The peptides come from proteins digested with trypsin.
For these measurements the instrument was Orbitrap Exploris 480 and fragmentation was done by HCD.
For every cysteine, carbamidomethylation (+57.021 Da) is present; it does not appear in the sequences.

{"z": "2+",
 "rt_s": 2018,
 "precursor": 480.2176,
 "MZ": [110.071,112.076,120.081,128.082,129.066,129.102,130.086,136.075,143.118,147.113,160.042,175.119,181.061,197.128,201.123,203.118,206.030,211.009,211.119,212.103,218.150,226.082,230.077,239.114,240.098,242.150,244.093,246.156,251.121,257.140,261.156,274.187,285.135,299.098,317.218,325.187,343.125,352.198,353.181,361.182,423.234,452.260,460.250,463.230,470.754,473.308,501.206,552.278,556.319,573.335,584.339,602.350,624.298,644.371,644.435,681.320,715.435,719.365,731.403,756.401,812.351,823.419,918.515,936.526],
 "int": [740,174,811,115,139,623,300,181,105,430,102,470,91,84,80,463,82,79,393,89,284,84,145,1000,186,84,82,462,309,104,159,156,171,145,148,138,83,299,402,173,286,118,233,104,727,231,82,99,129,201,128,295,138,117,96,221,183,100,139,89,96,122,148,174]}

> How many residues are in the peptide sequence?
Residue count: 7.

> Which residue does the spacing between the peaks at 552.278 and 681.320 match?
It works out to 129.042, which fits glutamate (E) (residue mass 129.043).

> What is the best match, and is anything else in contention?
{"FMEYQNK": 0.95}

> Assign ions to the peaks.
120.081  imm F
129.102  y1-H2O
147.113  y1
251.121  a2
130.086  y1-NH3
681.320  y5
136.075  imm Y
261.156  y2
552.278  y4

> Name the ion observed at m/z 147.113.
The peak at m/z 147.113 comes from y1, that is, the last residue (K), charge 1+.

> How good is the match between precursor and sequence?
Compared with the calculated m/z (480.2182), the error amounts to -1.3 ppm.

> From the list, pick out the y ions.
y1, y2, y4 and y5.

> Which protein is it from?
Ferritin (FER3, A0A0U2L6E0, Gossypium hirsutum), residues 145 to 151 (shared; other genes: 7).